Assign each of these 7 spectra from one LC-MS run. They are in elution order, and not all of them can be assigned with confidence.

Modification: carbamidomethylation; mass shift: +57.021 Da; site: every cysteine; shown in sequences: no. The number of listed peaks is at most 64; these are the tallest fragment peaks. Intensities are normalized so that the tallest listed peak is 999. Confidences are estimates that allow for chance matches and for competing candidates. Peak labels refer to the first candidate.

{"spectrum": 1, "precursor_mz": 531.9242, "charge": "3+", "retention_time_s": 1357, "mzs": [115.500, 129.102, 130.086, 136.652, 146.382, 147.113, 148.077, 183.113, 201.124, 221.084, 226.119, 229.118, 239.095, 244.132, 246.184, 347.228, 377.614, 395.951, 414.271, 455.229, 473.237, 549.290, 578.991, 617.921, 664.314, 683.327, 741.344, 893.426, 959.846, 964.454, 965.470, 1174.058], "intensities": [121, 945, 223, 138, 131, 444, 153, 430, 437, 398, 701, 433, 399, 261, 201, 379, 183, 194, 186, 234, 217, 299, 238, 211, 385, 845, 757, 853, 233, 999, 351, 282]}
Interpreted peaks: y1 147.113, y2 246.184, y3 347.228, y5 549.290, y6 664.314, y8 893.426, y9 964.454, y13^2 683.327, b2 229.118, y1-H2O 129.102, y1-NH3 130.086, a2 201.124
Sequences that fit:
1. IDGTDKATQDSDTVK | 0.99
Error: -1.4 ppm; Precursor neutral mass: 1592.751 Da

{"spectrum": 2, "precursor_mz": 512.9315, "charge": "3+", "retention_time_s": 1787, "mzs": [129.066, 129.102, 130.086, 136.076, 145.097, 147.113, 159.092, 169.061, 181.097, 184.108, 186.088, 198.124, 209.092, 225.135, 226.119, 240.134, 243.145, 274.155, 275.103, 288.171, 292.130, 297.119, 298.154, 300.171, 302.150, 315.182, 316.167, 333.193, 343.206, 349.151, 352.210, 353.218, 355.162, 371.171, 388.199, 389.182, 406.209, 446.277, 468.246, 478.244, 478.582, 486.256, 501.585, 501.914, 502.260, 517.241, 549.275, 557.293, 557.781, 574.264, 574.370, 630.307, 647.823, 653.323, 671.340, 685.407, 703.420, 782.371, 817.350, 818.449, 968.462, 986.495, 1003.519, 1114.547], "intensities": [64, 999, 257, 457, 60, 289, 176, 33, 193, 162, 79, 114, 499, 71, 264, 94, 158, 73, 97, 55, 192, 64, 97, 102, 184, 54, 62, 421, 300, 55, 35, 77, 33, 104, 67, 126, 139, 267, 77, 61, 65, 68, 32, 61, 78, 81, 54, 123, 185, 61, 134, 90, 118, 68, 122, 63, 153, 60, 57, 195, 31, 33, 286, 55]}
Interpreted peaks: y1 147.113, y2 333.193, y3 446.277, y4 574.370, y5 703.420, y5^2 352.210, y6 818.449, y8 1003.519, y8^2 502.260, y10^2 647.823, b2 243.145, b3 406.209, y1-H2O 129.102, y1-NH3 130.086, y2-H2O 315.182, y2-NH3 316.167, y5-H2O 685.407, y5-H2O^2 343.206, y8-NH3 986.495, y9-NH3 1114.547, y9-H2O^2 557.293, y9-NH3^2 557.781, b2-H2O 225.135, b2-NH3 226.119, b3-H2O 388.199, b3-NH3 389.182, b4-NH3 517.241, b5-NH3 574.264, b7-NH3 817.350, internal QG 186.088, internal YQ 292.130, internal LW 300.171, internal YQG 349.151, internal DEKL 486.256, Imm-Y 136.076, Imm-W 159.092
Sequences that fit:
1. NKYQGQDEKLWK | 0.99
Error: -0.4 ppm; Precursor neutral mass: 1535.773 Da

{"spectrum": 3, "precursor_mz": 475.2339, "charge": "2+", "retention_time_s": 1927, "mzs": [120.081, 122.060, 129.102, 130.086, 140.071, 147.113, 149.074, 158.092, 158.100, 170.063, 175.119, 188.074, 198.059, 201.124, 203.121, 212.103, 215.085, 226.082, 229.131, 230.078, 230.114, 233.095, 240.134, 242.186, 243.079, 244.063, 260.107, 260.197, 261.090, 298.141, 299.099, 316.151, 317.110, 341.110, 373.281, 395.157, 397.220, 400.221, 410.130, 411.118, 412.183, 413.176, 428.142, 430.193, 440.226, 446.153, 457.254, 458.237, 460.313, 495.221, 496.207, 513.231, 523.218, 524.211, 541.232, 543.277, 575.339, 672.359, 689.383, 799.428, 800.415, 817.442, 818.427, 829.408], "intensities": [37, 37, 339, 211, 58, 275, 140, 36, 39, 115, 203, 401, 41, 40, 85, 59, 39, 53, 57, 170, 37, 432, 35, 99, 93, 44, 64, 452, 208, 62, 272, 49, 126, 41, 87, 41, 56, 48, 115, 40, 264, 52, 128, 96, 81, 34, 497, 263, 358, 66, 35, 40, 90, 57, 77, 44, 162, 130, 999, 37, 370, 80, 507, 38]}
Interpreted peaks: y1 147.113, y2 260.197, y3 373.281, y4 460.313, y5 575.339, y6 689.383, y7 818.427, b2 261.090, y1-H2O 129.102, y1-NH3 130.086, y2-H2O 242.186, y6-NH3 672.359, y7-H2O 800.415, b2-H2O 243.079, b2-NH3 244.063, a2 233.095, internal SI 201.124, internal ND 230.078, internal DSI-H2O 298.141, internal NDS-H2O 299.099, internal DSI 316.151, internal NDS 317.110, internal NDSI 430.193, internal Q[+0.9840]NDS 446.153
Sequences that fit:
1. MQ[+0.9840]NDSILK | 0.80
2. MQNDSILK isolated at M+1 | 0.10
Precursor neutral mass: 948.453 Da

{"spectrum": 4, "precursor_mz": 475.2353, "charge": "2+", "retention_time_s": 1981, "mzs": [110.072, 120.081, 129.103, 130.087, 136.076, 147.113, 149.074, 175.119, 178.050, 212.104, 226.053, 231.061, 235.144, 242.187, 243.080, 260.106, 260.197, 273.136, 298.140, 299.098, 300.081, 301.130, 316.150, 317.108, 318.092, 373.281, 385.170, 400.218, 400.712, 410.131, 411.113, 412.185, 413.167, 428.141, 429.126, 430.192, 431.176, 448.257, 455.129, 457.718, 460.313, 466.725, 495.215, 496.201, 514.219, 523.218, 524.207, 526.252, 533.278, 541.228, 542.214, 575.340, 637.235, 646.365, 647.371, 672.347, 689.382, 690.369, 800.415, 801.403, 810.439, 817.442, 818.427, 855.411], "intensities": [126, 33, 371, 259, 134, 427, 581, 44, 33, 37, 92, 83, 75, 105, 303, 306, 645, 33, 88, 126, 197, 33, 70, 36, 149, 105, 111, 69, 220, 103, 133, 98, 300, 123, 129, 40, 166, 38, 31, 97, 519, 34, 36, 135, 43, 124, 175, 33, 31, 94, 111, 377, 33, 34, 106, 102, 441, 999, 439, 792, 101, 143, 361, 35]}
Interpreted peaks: y1 147.113, y2 260.197, y3 373.281, y4 460.313, y5 575.340, y6 690.369, y7 818.427, b2 260.106, y1-H2O 129.103, y1-NH3 130.087, y2-H2O 242.187, y7-H2O 800.415, y7-NH3 801.403, y7-H2O^2 400.712, b2-NH3 243.080, precursor-NH3^2 466.725, internal N[+0.9840]D 231.061, internal DSI-H2O 298.140, internal N[+0.9840]DS-H2O 300.081, internal DSI 316.150, internal N[+0.9840]DS 318.092, internal N[+0.9840]DSI 431.176
Sequences that fit:
1. MQN[+0.9840]DSILK | 0.99
Error: -2.7 ppm; Precursor neutral mass: 948.456 Da

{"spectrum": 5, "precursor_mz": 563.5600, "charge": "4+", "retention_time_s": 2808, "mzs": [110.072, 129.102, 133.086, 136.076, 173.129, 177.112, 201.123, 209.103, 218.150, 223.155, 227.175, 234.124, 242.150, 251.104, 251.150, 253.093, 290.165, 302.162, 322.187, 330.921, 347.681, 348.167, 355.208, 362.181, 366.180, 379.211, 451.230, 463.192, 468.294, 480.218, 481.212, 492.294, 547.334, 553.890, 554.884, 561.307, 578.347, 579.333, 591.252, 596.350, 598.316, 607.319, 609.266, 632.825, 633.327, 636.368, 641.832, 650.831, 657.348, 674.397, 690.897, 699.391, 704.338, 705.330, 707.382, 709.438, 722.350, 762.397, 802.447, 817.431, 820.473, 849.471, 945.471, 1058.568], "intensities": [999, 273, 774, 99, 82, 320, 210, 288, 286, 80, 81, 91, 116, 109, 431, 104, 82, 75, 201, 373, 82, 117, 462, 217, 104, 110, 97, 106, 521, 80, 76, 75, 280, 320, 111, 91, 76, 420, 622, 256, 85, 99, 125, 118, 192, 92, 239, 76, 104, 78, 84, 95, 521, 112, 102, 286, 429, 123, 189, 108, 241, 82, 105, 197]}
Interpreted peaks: y2 218.150, y3 355.208, y4 468.294, y5 596.350, y6 709.438, b3 366.180, b4 481.212, b5 609.266, b6 722.350, b10^2 607.319, b11^2 650.831, b12^2 707.382, y1-H2O 129.102, y5-NH3 579.333, y5-NH3^2 290.165, y11-NH3^2 636.368, b3-H2O 348.167, b4-H2O 463.192, b5-H2O 591.252, b6-H2O 704.338, b6-NH3 705.330, b7-H2O 817.431, b8-H2O 945.471, b9-H2O 1058.568, b10-H2O^2 598.316, b11-H2O^2 641.832, a2 201.123, internal HA 209.103, internal LH-CO 223.155, internal LL 227.175, internal QL 242.150, internal LH 251.150, internal HD 253.093, internal LHA 322.187, internal QLH 379.211, internal VHDQ 480.218, internal LQLH 492.294, Imm-H 110.072
Sequences that fit:
1. EVHDQLLQLHSIQ[+0.9840]LQLHAK | 0.85
2. EVHDQLLQLHSIQLQLHAK isolated at M+1 | 0.10
Error: -0.5 ppm; Precursor neutral mass: 2250.211 Da

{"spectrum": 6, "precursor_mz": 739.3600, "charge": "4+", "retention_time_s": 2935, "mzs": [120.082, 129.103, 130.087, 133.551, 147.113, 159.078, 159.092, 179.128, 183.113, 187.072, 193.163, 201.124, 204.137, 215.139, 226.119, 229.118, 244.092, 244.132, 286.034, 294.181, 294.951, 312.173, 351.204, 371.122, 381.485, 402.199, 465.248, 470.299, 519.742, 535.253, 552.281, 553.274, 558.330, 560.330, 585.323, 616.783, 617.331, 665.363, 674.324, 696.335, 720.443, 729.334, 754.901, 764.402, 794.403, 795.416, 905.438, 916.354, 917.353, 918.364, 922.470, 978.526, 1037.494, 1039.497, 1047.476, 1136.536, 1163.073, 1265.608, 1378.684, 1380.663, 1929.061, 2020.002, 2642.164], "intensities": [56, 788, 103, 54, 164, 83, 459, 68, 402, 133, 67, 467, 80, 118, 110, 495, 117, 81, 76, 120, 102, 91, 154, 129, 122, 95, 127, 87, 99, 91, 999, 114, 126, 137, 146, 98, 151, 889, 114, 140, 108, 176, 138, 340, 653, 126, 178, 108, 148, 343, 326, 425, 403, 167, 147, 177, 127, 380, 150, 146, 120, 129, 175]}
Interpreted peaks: y1 147.113, y2 294.181, y3 351.204, y4 465.248, y5 552.281, y6 665.363, y7 794.403, y8 922.470, y9 1037.494, y11 1265.608, y12 1378.684, b2 229.118, y1-H2O 129.103, y1-NH3 130.087, y5-NH3 535.253, y8-NH3 905.438, a2 201.124, internal GT 159.078, internal QD 244.092, internal DK 244.132, internal GTDK 402.199, internal VKLE 470.299, Imm-F 120.082
Sequences that fit:
1. IDGTDKATQDSDTVKLEVDQELSNGFK isolated at M+1 | 0.65
2. IDGTDKATQ[+0.9840]DSDTVKLEVDQELSNGFK | 0.25
Precursor neutral mass: 2953.411 Da (M+1 peak)

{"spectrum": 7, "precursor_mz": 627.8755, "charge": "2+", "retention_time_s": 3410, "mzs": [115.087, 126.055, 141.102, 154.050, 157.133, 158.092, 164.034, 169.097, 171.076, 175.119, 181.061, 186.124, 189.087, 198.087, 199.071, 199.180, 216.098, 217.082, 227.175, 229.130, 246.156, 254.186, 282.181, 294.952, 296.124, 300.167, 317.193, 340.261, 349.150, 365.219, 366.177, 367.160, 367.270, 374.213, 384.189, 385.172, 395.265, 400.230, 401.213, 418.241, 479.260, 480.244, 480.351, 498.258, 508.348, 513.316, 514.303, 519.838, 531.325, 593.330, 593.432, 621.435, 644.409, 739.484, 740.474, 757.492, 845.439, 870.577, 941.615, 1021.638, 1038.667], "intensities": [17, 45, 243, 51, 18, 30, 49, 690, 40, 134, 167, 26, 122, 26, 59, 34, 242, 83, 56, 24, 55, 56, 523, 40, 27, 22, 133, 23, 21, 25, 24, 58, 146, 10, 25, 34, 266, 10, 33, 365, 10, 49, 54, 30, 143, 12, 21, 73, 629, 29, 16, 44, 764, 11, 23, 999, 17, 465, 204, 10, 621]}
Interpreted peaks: y1 175.119, y2 246.156, y3 317.193, y4 418.241, y5 531.325, y6 644.409, y7 757.492, y8 870.577, y9 941.615, y10 1038.667, y10^2 519.838, b2 217.082, b4 385.172, b5 498.258, y1-NH3 158.092, y2-NH3 229.130, y3-NH3 300.167, y4-H2O 400.230, y4-NH3 401.213, y5-H2O 513.316, y5-NH3 514.303, y7-H2O 739.484, y10-NH3 1021.638, b2-H2O 199.071, b3-H2O 296.124, b4-H2O 367.160, b5-H2O 480.244, b6-H2O 593.330, a2 189.087, internal PA-CO 141.102, internal PA 169.097, internal IL-CO 199.180, internal IL 227.175, internal PAI 282.181, internal ILL 340.261, internal PAIL 395.265, internal PAILL 508.348, internal PAILLL 621.435
Sequences that fit:
1. SQ[+0.9840]PAILLLTAAR | 0.90
2. SQPAILLLTAAR isolated at M+1 | 0.05
Error: +1.7 ppm; Precursor neutral mass: 1253.736 Da

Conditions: Organism: Homo sapiens. The digesting enzyme was trypsin. Dissociation method: HCD.